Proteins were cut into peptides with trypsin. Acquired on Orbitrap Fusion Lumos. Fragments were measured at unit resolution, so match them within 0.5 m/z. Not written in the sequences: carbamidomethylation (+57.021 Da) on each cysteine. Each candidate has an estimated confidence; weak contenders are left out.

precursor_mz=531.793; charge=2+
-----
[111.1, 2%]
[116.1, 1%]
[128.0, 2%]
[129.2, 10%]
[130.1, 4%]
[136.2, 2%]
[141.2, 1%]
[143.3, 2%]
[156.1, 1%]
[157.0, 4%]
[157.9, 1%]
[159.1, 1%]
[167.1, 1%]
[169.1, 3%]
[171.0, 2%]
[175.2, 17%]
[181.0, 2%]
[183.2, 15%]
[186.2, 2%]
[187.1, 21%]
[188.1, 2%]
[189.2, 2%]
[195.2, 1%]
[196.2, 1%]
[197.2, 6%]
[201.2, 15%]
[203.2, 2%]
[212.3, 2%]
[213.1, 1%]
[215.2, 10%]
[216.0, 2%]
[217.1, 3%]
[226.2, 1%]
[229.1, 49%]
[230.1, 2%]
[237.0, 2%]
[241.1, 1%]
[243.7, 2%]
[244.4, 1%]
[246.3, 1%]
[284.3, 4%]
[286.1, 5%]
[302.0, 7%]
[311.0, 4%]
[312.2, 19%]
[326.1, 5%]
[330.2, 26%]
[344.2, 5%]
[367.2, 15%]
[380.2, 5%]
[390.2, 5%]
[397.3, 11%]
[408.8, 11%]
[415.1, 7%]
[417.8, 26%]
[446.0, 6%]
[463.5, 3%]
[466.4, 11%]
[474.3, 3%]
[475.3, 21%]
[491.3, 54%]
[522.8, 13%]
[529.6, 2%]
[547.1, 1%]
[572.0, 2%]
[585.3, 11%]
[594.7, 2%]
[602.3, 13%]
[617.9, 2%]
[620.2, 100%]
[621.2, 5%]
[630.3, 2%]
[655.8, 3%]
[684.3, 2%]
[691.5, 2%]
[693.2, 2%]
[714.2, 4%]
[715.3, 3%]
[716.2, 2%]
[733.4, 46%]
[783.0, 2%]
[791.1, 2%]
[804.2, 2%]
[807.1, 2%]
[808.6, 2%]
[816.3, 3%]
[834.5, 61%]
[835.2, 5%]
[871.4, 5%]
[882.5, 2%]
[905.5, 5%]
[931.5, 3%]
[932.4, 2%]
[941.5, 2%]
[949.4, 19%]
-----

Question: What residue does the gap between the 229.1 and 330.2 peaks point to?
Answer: Delta = 101.1; match: threonine (T) (residue mass 101.0).

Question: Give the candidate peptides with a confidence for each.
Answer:
1) LDTLETSKR 99%

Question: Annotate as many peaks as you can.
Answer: y(1) (175.2), y(3) (390.2), y(4) (491.3), y(5) (620.2), y(6) (733.4), y(6)++ (367.2), y(7) (834.5), y(7)++ (417.8), y(8) (949.4), y(8)++ (475.3), b(2) (229.1), b(3) (330.2), y(2)-NH3 (286.1), y(4)-NH3 (474.3), y(5)-H2O (602.3), y(7)-H2O++ (408.8), y(8)-H2O (931.5), y(8)-H2O++ (466.4), b(3)-H2O (312.2), b(8)-NH3 (871.4), a(2) (201.2), precursor-H2O++ (522.8), y(5) M+1 (621.2)

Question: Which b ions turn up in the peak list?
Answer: b2 and b3.

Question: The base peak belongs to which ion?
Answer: It is y(5) at m/z 620.2: the last 5 residues (ETSKR), charge 1+.

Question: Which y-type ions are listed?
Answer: y1, y3, y4, y5, y6, y7 and y8.